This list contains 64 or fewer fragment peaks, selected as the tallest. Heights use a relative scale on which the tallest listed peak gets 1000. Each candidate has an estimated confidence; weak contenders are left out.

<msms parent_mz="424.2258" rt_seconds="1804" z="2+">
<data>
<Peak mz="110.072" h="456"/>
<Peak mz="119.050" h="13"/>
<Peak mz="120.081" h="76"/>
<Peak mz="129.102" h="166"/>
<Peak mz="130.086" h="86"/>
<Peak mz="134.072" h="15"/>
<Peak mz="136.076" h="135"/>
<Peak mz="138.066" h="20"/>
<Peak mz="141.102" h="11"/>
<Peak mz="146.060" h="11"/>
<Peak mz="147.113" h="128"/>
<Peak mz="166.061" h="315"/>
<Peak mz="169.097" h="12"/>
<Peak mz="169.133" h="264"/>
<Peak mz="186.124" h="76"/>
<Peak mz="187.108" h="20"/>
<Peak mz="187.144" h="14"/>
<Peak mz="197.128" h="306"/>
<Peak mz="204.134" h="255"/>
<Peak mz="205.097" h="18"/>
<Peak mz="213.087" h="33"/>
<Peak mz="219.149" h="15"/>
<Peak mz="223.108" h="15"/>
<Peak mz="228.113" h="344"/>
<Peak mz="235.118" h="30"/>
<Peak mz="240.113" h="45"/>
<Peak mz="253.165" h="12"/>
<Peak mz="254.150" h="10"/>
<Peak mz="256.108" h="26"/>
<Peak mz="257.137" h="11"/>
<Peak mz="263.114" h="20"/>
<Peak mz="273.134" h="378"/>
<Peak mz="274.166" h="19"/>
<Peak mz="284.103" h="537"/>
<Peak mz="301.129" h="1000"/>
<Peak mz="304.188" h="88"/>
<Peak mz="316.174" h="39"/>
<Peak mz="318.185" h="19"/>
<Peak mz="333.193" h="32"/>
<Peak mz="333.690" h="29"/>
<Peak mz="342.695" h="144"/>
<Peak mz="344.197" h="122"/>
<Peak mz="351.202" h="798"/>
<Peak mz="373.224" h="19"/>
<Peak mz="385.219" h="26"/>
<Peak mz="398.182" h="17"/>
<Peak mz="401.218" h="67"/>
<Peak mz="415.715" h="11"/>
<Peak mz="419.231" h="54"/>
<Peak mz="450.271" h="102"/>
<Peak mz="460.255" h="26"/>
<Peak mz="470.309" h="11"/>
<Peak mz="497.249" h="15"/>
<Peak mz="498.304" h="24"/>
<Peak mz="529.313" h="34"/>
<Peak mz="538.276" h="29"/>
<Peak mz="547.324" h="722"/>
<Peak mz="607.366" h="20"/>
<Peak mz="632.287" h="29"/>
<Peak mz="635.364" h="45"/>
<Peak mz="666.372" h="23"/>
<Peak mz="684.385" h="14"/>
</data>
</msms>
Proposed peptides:
1) YHPVFGK | 99%
Chemical formula: C42H58N10O9
Theoretical neutral mass: 846.4388 Da
Mass error: -2.1 ppm
Matched intensity: 73%
Neutral mass: 846.437 Da
Ions assigned: immonium H = 110.07, immonium F = 120.08, y1-H2O = 129.10, y1-NH3 = 130.09, immonium Y = 136.08, y1 = 147.11, PV-CO internal = 169.13, y2-H2O = 186.12, y2-NH3 = 187.11, PV internal = 197.13, y2 = 204.13, FG internal = 205.10, HP internal = 235.12, a2 = 273.13, y5^2+ = 274.17, b2 = 301.13, y3-H2O = 333.19, y6^2+ = 342.70, PVF internal = 344.20, y3 = 351.20, b3 = 398.18, PVFG internal = 401.22, precursor-NH3^2+ = 415.72, y4 = 450.27, b4 = 497.25, y5 = 547.32, y6 = 684.39

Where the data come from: Source organism: Homo sapiens. Fragmentation used: HCD.